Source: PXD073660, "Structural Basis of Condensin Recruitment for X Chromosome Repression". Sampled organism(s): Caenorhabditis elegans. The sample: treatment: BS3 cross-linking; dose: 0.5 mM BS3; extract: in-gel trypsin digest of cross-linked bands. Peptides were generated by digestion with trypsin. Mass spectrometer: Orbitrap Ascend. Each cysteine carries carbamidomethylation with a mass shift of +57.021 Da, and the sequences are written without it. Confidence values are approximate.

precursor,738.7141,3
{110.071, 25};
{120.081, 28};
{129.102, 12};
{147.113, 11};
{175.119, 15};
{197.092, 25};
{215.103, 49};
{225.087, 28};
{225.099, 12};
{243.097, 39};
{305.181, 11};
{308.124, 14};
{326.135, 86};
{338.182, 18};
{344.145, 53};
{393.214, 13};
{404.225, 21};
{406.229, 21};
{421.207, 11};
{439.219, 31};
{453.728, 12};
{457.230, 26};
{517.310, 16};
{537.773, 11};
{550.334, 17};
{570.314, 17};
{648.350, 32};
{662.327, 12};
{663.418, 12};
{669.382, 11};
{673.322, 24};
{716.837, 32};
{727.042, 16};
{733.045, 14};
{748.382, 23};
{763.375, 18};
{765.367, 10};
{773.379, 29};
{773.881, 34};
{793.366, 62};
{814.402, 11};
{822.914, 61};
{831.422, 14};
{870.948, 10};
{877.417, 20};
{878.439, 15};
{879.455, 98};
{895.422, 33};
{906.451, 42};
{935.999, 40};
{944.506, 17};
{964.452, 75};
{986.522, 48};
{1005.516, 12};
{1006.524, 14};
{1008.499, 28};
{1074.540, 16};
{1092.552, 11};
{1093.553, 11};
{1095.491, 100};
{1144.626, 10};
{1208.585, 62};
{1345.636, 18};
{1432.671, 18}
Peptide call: [Delta:H(2)C(2)]-ESTILVLSHLMSNDMIQTR
ID confidence: fairly confident
Next best: none in contention
PTMs: an acetaldehyde adduct on the N-terminus; Calculated mass: 2213.1184 Da; Explained intensity: 69%; Bond coverage: 16 of 18; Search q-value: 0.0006; Observed mass: 2213.120 Da
Fragment ions: 175.119 -> y1; 404.225 -> y3; 517.310 -> y4; 648.350 -> y5; 763.375 -> y6; 877.417 -> y7; 439.219 -> y7++; 964.452 -> y8; 1095.491 -> y9; 1208.585 -> y10; 1345.636 -> y11; 673.322 -> y11++; 1432.671 -> y12; 716.837 -> y12++; 773.379 -> y13++; 822.914 -> y14++; 879.455 -> y15++; 935.999 -> y16++; 986.522 -> y17++; 243.097 -> b2; 344.145 -> b3; 457.230 -> b4; 570.314 -> b5; 669.382 -> b6; 814.402 -> y14-NH3++; 870.948 -> y15-NH3++; 225.087 -> b2-H2O; 326.135 -> b3-H2O; 215.103 -> a2; 733.045 -> parent-NH3+++; 225.099 -> internal SH; 338.182 -> internal LSH; 110.071 -> H immonium; 773.881 -> y13++ isotope